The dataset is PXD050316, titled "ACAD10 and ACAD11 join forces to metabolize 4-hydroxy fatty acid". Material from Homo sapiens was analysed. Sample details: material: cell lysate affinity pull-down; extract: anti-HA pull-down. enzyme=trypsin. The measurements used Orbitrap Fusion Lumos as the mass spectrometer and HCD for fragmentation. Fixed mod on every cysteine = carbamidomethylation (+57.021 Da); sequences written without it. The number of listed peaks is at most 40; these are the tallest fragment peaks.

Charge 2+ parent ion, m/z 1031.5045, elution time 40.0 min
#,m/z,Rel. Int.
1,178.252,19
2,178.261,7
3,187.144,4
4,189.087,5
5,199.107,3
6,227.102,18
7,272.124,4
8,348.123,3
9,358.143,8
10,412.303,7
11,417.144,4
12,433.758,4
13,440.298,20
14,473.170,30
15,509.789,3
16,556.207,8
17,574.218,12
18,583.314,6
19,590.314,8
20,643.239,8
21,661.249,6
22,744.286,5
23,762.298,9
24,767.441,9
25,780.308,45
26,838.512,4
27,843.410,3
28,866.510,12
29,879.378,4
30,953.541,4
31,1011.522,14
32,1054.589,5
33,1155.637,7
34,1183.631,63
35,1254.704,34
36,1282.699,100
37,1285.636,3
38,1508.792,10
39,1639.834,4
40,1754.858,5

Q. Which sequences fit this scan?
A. RLAVPTEVSTEVPEMDTST (prob. 99%)

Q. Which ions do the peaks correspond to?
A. [(189.087, "y(2)-H2O+"), (199.107, "int. PT"), (227.102, "int. PE"), (348.123, "int. MDT"), (358.143, "int. PEM"), (412.303, "a(4)+"), (440.298, "b(4)+"), (473.170, "int. PEMD"), (574.218, "int. PEMDT"), (583.314, "b(11)-H2O++"), (661.249, "int. PEMDTS"), (762.298, "y(7)-H2O+"), (767.441, "b(7)+"), (780.308, "y(7)+"), (838.512, "a(8)+"), (866.510, "b(8)+"), (879.378, "y(8)+"), (953.541, "b(9)+"), (1054.589, "b(10)+"), (1155.637, "a(11)+"), (1183.631, "b(11)+"), (1254.704, "a(12)+"), (1282.699, "b(12)+"), (1508.792, "b(14)+"), (1639.834, "b(15)+"), (1754.858, "b(16)+")]

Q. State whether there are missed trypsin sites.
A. 1, located after R1.